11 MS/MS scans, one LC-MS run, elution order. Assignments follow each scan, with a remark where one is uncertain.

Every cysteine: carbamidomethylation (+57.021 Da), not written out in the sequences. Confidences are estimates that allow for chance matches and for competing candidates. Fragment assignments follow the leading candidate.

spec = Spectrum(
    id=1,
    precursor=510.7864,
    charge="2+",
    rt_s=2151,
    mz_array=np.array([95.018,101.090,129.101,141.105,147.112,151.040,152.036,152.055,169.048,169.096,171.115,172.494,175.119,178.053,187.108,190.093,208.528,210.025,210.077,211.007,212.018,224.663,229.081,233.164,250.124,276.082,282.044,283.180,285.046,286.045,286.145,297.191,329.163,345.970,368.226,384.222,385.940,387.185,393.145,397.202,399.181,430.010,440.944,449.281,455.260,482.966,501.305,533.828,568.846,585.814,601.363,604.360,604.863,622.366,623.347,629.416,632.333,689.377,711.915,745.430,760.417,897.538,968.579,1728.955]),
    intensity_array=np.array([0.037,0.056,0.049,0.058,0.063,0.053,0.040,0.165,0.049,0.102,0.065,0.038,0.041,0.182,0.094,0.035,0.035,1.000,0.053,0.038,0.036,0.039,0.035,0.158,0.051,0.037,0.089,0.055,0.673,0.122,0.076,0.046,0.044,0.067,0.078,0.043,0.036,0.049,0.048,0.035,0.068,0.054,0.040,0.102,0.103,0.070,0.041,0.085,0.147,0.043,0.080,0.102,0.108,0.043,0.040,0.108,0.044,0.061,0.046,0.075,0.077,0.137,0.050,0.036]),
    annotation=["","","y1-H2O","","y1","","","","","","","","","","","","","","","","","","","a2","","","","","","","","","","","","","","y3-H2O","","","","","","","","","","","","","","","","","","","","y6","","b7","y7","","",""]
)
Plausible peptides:
1) FLAGKVEEK (confidence 60%)
2) something unlisted (confidence 40%)

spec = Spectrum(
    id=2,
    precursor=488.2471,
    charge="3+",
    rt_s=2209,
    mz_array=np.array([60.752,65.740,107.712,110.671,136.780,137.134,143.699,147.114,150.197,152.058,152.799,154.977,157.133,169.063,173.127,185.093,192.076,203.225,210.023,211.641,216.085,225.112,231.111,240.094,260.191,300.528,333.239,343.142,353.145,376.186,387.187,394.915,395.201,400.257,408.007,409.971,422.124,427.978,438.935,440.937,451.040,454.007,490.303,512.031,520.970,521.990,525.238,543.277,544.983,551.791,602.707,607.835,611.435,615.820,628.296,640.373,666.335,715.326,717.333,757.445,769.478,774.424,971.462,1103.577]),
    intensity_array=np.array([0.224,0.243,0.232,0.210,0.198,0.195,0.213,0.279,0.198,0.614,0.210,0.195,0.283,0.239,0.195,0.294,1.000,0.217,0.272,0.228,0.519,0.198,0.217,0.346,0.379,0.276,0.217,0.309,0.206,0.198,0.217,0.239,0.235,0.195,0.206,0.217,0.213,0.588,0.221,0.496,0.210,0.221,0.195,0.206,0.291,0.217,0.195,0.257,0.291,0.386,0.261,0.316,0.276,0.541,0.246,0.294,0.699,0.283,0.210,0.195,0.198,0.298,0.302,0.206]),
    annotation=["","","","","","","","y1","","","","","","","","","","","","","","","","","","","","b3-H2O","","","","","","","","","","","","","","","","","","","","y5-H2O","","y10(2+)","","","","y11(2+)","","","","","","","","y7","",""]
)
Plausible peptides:
1) MTQQSLGREGDLK (confidence 65%)
2) something unlisted (confidence 35%)

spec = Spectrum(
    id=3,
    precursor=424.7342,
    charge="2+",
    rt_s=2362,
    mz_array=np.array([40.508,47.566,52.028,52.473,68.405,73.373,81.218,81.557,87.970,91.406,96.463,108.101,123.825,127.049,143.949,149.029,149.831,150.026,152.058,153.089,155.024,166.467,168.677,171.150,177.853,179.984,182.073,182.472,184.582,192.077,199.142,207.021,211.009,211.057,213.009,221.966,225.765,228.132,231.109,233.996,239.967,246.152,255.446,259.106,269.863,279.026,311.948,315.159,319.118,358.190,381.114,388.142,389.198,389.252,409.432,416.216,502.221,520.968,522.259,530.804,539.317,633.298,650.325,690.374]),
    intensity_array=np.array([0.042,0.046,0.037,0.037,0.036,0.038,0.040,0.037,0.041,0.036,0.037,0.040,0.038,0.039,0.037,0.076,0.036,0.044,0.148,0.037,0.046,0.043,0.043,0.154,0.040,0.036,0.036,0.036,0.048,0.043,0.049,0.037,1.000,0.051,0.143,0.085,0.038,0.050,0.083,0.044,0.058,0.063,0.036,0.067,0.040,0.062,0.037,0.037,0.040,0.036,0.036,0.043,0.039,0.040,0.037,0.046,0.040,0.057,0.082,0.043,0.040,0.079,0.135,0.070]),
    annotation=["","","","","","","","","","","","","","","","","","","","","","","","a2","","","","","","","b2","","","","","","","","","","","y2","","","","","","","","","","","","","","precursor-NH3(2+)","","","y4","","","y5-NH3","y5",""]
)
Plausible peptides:
1) VVQFEAR (confidence 35%)
2) something unlisted (confidence 65%)

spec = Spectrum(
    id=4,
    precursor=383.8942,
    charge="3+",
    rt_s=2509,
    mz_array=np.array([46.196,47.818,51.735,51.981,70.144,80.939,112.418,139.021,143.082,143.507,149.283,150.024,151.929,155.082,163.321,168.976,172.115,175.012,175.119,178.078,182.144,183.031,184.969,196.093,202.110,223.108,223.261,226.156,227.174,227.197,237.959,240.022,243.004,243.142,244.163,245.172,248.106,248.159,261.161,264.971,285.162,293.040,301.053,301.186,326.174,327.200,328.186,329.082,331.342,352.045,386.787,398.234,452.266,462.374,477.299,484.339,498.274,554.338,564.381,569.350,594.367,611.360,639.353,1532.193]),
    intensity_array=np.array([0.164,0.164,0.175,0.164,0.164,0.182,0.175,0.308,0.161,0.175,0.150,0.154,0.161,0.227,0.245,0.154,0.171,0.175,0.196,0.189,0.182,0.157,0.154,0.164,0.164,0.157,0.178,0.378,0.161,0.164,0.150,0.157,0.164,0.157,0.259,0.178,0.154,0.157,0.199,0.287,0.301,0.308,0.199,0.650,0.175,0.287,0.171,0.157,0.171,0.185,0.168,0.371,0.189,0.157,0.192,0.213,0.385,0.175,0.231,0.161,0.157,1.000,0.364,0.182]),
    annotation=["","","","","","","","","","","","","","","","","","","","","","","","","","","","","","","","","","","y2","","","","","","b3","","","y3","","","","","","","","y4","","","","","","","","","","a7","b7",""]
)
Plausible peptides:
1) GARPSGLLPGPK (confidence 65%)
2) something unlisted (confidence 35%)

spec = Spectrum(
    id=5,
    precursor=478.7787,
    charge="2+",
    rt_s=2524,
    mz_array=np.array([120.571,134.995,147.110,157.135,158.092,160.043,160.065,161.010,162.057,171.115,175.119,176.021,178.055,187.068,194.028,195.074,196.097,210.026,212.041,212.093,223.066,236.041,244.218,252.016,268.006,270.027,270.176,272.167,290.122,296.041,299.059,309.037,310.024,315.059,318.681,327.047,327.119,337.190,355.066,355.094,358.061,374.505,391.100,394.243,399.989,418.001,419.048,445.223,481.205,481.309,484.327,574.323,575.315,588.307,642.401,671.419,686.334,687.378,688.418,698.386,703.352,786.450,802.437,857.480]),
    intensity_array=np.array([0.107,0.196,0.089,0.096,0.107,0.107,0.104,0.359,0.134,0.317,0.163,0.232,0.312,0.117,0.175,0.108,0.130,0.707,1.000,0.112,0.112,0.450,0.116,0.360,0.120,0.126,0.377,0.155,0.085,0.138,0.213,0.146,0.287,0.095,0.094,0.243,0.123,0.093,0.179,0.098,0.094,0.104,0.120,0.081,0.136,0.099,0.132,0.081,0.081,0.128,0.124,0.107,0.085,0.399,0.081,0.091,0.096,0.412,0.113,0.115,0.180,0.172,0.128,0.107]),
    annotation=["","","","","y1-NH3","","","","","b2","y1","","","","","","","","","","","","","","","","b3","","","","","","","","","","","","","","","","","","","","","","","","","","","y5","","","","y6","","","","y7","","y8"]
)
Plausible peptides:
1) VAVVLQDGR (confidence 80%)
2) something unlisted (confidence 20%)

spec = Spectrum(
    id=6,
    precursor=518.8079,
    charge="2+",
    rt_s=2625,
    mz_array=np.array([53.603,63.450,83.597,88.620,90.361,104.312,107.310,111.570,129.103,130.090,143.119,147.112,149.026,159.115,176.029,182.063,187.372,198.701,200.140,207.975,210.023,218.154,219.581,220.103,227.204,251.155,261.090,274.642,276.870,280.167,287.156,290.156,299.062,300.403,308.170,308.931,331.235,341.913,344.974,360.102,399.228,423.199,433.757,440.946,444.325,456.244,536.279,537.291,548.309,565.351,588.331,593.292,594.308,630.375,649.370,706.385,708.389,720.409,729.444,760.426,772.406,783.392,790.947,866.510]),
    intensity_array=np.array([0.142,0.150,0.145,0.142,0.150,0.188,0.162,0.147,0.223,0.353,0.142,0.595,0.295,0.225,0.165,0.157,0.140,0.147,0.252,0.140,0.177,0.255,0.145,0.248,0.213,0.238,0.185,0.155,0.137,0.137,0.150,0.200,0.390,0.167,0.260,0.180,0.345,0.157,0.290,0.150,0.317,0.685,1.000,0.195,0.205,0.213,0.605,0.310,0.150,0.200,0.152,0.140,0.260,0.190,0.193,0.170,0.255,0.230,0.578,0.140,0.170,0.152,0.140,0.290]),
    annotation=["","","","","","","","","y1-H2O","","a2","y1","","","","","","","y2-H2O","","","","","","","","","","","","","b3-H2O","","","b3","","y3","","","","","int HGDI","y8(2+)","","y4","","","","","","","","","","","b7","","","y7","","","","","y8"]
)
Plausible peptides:
1) AVHGDILLAK (confidence 70%)
2) something unlisted (confidence 30%)

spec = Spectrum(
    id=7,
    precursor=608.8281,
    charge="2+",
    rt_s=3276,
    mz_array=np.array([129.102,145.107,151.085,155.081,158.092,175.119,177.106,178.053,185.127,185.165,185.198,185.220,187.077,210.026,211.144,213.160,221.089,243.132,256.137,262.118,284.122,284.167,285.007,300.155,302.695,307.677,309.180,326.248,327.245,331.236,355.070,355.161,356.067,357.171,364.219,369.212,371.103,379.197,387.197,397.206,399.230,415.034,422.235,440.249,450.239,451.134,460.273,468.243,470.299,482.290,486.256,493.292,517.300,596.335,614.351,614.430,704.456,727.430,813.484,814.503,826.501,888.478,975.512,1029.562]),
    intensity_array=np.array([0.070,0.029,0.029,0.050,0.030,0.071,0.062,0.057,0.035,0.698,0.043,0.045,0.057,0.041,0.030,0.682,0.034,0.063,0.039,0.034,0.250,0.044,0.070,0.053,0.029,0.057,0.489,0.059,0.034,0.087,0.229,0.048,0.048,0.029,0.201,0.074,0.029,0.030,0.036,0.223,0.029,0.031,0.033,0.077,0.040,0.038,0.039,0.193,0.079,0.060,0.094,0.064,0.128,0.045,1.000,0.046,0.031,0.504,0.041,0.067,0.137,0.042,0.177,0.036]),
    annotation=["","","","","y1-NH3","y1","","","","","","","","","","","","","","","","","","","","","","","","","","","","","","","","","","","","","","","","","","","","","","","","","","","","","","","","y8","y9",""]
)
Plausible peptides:
1) IQSVESVLEGR (confidence 35%)
2) something unlisted (confidence 65%)

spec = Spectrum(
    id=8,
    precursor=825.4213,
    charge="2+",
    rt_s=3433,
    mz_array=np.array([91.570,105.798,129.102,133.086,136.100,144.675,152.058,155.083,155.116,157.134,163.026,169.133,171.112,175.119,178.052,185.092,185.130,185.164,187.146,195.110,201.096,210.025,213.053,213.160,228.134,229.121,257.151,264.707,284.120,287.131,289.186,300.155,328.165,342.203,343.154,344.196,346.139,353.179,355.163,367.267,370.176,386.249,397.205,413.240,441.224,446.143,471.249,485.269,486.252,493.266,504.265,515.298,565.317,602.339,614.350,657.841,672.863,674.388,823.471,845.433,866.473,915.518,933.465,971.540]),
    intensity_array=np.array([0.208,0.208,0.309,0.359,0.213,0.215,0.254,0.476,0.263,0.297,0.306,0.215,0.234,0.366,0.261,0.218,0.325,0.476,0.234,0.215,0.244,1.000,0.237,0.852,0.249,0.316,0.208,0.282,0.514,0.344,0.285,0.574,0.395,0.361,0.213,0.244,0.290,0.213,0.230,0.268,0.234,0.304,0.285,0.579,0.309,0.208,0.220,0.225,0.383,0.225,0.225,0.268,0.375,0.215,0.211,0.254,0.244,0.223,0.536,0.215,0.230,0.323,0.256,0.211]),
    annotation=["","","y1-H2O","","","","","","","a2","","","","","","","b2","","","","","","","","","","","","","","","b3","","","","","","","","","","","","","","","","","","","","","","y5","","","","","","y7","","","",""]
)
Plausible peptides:
1) LADFTGLSNEELVNK (confidence 30%)
2) something unlisted (confidence 70%)

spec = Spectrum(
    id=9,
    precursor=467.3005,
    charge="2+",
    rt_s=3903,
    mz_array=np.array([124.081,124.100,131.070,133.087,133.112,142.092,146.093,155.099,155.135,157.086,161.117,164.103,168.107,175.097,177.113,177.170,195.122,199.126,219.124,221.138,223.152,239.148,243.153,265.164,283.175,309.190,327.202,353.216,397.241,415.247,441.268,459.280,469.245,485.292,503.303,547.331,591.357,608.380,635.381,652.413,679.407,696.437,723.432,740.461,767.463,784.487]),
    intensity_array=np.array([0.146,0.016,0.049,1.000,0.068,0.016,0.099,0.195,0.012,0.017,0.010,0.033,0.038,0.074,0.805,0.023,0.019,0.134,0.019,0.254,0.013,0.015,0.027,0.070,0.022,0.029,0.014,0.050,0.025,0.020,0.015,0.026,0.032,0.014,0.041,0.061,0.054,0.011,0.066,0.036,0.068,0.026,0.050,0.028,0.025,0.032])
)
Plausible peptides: unassigned

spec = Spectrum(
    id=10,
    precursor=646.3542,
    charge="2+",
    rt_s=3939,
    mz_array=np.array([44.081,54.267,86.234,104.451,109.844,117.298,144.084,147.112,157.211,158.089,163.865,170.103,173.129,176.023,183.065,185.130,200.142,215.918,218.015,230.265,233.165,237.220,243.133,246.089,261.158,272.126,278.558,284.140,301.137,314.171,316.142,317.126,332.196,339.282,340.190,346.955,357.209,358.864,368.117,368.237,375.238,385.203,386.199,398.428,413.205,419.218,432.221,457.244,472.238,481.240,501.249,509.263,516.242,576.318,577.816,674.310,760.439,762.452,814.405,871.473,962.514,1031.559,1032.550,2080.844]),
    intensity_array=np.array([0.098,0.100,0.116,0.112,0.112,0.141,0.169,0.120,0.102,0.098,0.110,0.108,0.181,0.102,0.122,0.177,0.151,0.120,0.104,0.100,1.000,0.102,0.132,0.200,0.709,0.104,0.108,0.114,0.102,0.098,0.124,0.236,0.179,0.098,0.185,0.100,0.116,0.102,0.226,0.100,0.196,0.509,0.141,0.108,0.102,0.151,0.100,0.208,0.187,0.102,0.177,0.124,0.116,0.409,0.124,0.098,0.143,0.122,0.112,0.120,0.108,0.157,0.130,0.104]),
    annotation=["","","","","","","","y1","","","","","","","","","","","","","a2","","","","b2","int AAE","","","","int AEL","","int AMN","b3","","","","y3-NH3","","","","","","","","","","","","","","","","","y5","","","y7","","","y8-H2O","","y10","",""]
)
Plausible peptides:
1) FLAAELAAMNIK (confidence 75%)
2) something unlisted (confidence 25%)

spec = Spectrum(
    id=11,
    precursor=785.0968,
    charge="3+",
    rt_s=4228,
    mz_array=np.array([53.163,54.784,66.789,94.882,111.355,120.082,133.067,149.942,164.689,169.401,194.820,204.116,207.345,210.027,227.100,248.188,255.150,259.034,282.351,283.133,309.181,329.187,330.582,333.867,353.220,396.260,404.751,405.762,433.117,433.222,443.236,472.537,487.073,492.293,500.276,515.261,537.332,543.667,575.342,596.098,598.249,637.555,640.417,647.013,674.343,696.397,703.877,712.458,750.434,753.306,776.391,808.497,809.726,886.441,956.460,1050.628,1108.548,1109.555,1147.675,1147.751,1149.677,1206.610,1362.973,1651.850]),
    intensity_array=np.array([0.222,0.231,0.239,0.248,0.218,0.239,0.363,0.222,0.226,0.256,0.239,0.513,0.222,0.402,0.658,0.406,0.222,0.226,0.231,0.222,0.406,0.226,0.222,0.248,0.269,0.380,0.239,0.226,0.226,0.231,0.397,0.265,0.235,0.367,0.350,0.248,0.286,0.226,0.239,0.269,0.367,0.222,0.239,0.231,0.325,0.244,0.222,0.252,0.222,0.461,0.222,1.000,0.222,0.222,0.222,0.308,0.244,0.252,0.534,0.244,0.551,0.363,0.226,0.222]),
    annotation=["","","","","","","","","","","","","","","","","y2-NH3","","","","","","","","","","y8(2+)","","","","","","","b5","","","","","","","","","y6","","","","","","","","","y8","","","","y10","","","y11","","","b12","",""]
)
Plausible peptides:
1) GLLAHGSLDQDVPELPAAALLPR (confidence 60%)
2) something unlisted (confidence 40%)

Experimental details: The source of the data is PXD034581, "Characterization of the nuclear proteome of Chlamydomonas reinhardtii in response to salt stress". The analysed material came from Chlamydomonas reinhardtii. The study examines how the green alga Chlamydomonas reinhardtii adapts to moderate salt stress, which raises neutral lipid content without slowing growth. Exponential-phase cultures were given 0.1 M NaCl or plain TAP medium for 24 hours, and the nuclear proteome was compared in three biological replicates per condition. Nuclei isolated and nuclear proteins extracted (CelLytic PN kit); DTT reduction, iodoacetamide alkylation, trypsin digestion, C18 STAGE-tip desalting; nanoLC (Acquity, BEH130 C18, 85 min gradient) with CaptiveSpray on a Q-TOF maXis 3G, LC-MS/MS. Proteins were cut into peptides with trypsin. Spectra from maXis.